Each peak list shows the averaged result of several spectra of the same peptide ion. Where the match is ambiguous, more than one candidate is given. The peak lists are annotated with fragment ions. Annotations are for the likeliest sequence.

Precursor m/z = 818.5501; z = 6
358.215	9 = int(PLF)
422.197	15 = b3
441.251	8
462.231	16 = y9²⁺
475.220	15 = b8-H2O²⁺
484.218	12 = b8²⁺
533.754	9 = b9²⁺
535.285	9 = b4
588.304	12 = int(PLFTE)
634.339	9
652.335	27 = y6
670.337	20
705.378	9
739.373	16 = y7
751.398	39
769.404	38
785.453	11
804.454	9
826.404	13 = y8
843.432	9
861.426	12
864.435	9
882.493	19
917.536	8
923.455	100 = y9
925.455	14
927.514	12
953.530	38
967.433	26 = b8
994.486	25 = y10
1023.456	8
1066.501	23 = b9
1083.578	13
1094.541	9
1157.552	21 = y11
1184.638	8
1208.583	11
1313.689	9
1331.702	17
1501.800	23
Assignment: FHHISTDEVYGDLPHPDEVNNTEELPLFTETTAYAPSSPYSASK, probability 60%; or none of these, probability 40%

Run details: The sample derives from Escherichia coli. Method used for fragmentation: HCD.